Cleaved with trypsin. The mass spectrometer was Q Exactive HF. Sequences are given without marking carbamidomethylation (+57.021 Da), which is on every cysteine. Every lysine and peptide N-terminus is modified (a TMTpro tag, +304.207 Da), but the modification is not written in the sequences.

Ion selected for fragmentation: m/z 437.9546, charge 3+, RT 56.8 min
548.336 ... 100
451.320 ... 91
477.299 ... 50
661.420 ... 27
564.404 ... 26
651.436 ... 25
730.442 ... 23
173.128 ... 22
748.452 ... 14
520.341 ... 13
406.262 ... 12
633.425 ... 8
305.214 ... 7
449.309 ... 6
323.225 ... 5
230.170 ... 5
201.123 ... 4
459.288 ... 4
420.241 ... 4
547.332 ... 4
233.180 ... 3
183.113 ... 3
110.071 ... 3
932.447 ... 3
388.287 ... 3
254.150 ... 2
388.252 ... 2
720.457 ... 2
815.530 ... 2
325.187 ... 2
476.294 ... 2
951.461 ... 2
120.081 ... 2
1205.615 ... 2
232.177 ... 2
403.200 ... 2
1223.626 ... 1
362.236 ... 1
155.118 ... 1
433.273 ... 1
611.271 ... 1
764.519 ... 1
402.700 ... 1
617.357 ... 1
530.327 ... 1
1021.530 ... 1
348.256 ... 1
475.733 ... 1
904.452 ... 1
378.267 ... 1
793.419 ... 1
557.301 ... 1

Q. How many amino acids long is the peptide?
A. 7 residues in total.

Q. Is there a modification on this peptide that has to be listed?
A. No reportable modification.

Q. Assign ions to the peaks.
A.
451.320  y1
564.404  y2
651.436  y3
764.519  y4
406.262  b1
477.299  b2
548.336  b3
661.420  b4
748.452  b5
633.425  y3-H2O
459.288  b2-H2O
530.327  b3-H2O
730.442  b5-H2O
378.267  a1
449.309  a2
520.341  a3
720.457  a5
173.128  int. LS-CO
183.113  int. LS-H2O
201.123  int. LS
305.214  intact tag

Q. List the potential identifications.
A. TAALSLK
Conf.: very strong